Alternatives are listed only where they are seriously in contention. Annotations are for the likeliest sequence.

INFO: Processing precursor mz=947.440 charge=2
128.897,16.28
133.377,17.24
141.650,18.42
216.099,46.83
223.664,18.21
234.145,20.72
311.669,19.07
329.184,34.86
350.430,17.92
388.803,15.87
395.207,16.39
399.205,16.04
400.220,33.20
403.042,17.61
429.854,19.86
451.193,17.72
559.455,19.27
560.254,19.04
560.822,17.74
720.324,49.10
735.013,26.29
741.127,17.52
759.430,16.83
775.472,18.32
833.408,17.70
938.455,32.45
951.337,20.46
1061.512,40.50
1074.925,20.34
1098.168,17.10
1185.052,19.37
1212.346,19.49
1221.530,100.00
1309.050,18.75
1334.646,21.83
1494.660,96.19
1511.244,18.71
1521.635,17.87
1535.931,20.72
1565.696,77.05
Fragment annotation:
* 234.15 = y(2)
* 720.32 = y(6)
* 833.41 = y(7)
* 1061.51 = y(8)
* 1221.53 = y(9)
* 1334.65 = y(10)
* 1494.66 = y(11)
* 1565.70 = y(12)
* 216.10 = b(2)
* 329.18 = b(3)
* 400.22 = b(4)
* 560.25 = b(5)
Peptide: NTLAC[Carbamidomethyl]IC[Carbamidomethyl]K[Succinyl]IDQNESK, probability 99%
Chemical formula: C76H128N22O30S2; Calculated monoisotopic mass: 1892.8608 Da; Backbone bonds with an ion: 9 of 14; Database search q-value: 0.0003; Source protein: Succinate dehydrogenase [ubiquinone] iron-sulfur subunit, mitochondrial (SDH2, P21801); Location: 103-117; Order taken from the database: N1-T2, D10-E13, S14-K15

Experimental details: The sample was prepared from Saccharomyces cerevisiae. The study maps lysine succinylation of proteins in purified mitochondria of Saccharomyces cerevisiae. Mitoplasts from wild type and an LSC1 deletion strain (succinyl-CoA ligase subunit) were analysed in biological triplicates, with anti-succinyllysine enrichment and a protein background aliquot. Recorded for this sample: material: mitochondria (mitoplasts); genotype: wild type; extract: anti-succinyllysine enrichment. The peptides come from proteins digested with trypsin. Spectra from LTQ Orbitrap Elite, fragmentation method HCD.